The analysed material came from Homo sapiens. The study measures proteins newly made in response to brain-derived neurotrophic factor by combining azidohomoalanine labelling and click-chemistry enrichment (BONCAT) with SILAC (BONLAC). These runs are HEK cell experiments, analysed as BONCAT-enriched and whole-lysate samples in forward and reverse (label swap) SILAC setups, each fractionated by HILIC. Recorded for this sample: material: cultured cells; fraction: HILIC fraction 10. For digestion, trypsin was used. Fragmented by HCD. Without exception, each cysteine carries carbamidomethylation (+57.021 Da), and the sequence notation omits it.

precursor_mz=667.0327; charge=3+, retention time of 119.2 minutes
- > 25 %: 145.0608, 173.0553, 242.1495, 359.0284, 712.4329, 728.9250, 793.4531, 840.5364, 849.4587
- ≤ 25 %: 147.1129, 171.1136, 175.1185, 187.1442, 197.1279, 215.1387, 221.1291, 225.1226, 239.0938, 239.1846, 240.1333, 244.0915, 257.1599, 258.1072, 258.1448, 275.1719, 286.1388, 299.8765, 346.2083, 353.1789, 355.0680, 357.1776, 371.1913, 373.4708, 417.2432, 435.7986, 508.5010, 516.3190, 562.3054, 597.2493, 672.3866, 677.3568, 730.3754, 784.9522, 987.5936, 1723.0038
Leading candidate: (+43.01)-ELQELNELFKPVVAAQK
Confidence in the match: 0.99
Elemental formula: C90H147N23O28
Precursor mass error: -1.2 ppm
Intensity explained: 68%
From protein: Zinc finger CCCH domain-containing protein 15 (ZC3H15, Q8WU90)
Species: Homo sapiens
Residues the ladder does not order: N6-L8, P11-V12
Interpreted peaks: [(173.0553, "b1+"), (712.4329, "y7+"), (793.4531, "y14++"), (145.0608, "a1+"), (728.9250, "y13++"), (840.5364, "y8+"), (242.1495, "int LQ"), (987.5936, "y9+"), (371.1913, "int LQE"), (197.1279, "int PV"), (286.1388, "b2+"), (357.1776, "int ELN"), (258.1072, "int QE"), (417.2432, "y4+"), (244.0915, "int NE"), (672.3866, "y12++"), (346.2083, "y3+"), (516.3190, "y5+"), (784.9522, "y14-NH3++"), (258.1448, "a2+"), (147.1129, "y1+"), (353.1789, "int LQE-H2O"), (275.1719, "y2+"), (257.1599, "y2-H2O+"), (171.1136, "int VA")]